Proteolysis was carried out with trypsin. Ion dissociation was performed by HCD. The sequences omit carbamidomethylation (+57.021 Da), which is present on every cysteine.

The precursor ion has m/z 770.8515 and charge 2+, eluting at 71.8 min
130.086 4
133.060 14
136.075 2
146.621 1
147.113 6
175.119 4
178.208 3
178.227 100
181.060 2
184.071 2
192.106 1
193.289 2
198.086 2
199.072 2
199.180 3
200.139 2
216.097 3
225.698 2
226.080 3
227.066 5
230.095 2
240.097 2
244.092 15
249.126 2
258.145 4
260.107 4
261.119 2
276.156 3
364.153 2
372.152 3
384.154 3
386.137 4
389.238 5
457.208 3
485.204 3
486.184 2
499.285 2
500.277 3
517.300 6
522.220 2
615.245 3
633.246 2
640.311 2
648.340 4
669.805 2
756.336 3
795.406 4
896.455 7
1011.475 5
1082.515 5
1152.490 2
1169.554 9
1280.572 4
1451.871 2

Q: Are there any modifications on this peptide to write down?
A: The answer is no.

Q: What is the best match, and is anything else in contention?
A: DQQSADTFMQLEK
Confidence in the match: very high, 99%
Alternative assignments: -

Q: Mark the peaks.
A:
ion	m/z
y1	147.11
y2	276.16
y3	389.24
y4	517.30
y5	648.34
y6	795.41
y7	896.46
y8	1011.48
y9	1082.52
y10	1169.55
b2	244.09
b3	372.15
y1-NH3	130.09
y2-H2O	258.15
y4-H2O	499.29
y4-NH3	500.28
y11-NH3	1280.57
y11-H2O^2+	640.31
b2-H2O	226.08
b2-NH3	227.07
a2	216.10
int. DTF	364.15

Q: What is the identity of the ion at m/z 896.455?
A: The annotation at m/z 896.455 is y7, which stands for the last 7 residues (TFMQLEK), charge 1+.